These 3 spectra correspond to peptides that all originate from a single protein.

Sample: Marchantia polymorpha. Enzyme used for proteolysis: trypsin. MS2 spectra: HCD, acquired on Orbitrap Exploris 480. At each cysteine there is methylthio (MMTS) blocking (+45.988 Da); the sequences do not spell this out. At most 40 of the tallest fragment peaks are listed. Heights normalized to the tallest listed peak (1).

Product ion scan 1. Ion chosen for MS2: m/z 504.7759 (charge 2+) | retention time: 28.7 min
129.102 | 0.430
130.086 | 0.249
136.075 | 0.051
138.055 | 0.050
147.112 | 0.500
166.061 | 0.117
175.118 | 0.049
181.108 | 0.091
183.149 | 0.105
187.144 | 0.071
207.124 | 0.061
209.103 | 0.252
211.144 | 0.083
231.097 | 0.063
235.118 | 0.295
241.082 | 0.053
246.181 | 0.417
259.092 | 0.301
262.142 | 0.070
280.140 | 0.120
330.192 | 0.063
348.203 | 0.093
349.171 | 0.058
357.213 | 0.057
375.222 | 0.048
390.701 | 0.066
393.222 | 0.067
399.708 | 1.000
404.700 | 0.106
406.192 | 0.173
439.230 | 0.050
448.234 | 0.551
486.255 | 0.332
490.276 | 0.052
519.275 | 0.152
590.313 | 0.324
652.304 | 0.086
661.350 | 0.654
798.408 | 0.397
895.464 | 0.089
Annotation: [(147.112, "y_1+ +K"), (262.142, "y_2+ +D"), (349.171, "y_3+ +S"), (406.192, "y_4+ +G"), (519.275, "y_5+ +I"), (590.313, "y_6+ +A"), (661.350, "y_7+ +A"), (798.408, "y_8+ +H"), (399.708, "y_8++"), (895.464, "y_9+ +P"), (448.234, "y_9++"), (211.144, "b_2+ +LP"), (348.203, "b_3+ +H"), (490.276, "b_5+ +AA"), (129.102, "y_1-H2O+"), (130.086, "y_1-NH3+"), (390.701, "y_8-H2O++"), (439.230, "y_9-H2O++"), (330.192, "b_3-H2O+"), (183.149, "a_2+"), (181.108, "internal-HA-CO"), (207.124, "internal-PH-CO"), (209.103, "internal-HA"), (235.118, "internal-PH"), (280.140, "internal-HAA"), (393.222, "internal-HAAI")]
Candidate: LPHAAIGSDK
Match confidence: 0.99

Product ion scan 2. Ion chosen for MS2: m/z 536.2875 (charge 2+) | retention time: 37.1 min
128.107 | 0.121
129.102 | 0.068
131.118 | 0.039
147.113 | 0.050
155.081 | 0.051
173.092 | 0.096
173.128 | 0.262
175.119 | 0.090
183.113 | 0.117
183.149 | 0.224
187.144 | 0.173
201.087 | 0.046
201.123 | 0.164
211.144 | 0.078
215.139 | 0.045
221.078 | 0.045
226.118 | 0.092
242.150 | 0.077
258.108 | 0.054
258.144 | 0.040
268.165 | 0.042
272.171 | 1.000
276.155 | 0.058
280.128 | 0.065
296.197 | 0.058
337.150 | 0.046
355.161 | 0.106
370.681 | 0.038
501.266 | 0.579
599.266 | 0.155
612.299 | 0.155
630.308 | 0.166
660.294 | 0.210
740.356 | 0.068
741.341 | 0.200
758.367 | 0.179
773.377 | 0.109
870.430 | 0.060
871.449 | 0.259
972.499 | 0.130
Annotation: [(147.113, "y_1+ +K"), (276.155, "y_2+ +E"), (501.266, "y_4+ +PQ"), (630.308, "y_5+ +E"), (758.367, "y_6+ +Q"), (871.449, "y_7+ +L"), (972.499, "y_8+ +T"), (201.123, "b_2+ +VT"), (129.102, "y_1-H2O+"), (258.144, "y_2-H2O+"), (612.299, "y_5-H2O+"), (740.356, "y_6-H2O+"), (741.341, "y_6-NH3+"), (370.681, "y_6-H2O++"), (183.113, "b_2-H2O+"), (296.197, "b_3-H2O+"), (173.128, "a_2+"), (187.144, "internal-TL-CO"), (215.139, "internal-TL"), (226.118, "internal-PQ"), (242.150, "internal-LQ"), (258.108, "internal-QE"), (337.150, "internal-QEP-H2O"), (355.161, "internal-QEP")]
Candidate: VTLQEPQEK
Match confidence: 0.99

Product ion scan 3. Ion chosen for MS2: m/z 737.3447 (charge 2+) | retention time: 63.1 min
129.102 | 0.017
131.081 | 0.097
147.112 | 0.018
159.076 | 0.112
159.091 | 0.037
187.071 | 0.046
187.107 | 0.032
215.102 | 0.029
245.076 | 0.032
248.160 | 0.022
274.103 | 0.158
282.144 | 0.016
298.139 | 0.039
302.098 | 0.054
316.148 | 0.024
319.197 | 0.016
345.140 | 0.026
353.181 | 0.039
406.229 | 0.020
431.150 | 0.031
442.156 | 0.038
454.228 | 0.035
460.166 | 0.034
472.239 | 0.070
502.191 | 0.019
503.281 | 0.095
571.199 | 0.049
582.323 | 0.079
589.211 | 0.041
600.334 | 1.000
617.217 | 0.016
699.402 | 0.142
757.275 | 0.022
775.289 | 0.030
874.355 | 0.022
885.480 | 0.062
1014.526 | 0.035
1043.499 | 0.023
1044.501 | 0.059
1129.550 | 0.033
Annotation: [(147.112, "y_1+ +K"), (248.160, "y_2+ +T"), (319.197, "y_3+ +A"), (406.229, "y_4+ +S"), (503.281, "y_5+ +P"), (600.334, "y_6+ +P"), (699.402, "y_7+ +V"), (885.480, "y_8+ +W"), (1014.526, "y_9+ +E"), (1129.550, "y_10+ +D"), (159.076, "b_2+ +SA"), (274.103, "b_3+ +D"), (345.140, "b_4+ +A"), (460.166, "b_5+ +D"), (589.211, "b_6+ +E"), (775.289, "b_7+ +W"), (874.355, "b_8+ +V"), (129.102, "y_1-H2O+"), (582.323, "y_6-H2O+"), (442.156, "b_5-H2O+"), (571.199, "b_6-H2O+"), (757.275, "b_7-H2O+"), (131.081, "a_2+"), (187.071, "internal-AD"), (245.076, "internal-DE"), (282.144, "internal-PPS"), (302.098, "internal-DAD"), (353.181, "internal-PPSA"), (454.228, "internal-PPSAT"), (502.191, "internal-ADEW"), (159.091, "Imm-W")]
Candidate: SADADEWVPPSATK
Match confidence: 0.99

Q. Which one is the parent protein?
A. Uncharacterized protein (AXG93_1823s1020, A0A176VWK6).